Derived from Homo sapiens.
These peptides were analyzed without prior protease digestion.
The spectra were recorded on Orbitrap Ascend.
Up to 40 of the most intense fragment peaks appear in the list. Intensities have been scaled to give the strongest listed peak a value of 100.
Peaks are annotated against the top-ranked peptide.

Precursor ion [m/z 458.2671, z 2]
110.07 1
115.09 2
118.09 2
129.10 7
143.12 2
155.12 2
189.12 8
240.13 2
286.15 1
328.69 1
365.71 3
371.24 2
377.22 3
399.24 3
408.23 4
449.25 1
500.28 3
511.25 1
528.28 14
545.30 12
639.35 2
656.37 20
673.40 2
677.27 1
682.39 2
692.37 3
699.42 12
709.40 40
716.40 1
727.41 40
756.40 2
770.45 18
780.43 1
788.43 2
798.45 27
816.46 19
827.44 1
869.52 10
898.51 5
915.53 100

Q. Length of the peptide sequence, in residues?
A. It has 8 residues.

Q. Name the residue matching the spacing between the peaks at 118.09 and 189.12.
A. Between the peaks lies a gap of 71.03, matching alanine (A), for which the residue mass is 71.04.

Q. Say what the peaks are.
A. {"y1": 118.09, "y2": 189.12, "b2": 286.15, "b3": 399.24, "b4": 528.28, "b5": 656.37, "b5++": 328.69, "b6": 727.41, "b7": 798.45, "b4-NH3": 511.25, "b5-NH3": 639.35, "b6-H2O": 709.40, "a3": 371.24, "a4": 500.28, "a6": 699.42, "a7": 770.45, "p": 915.53}

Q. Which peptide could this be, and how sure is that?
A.
1. REIEKAAV [99%]

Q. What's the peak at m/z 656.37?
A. The ion observed at m/z 656.37 is b5. It represents the first 5 residues (REIEK), charge 1+.

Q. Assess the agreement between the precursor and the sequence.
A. Compared with the calculated m/z (458.2665), the error amounts to +1.2 ppm.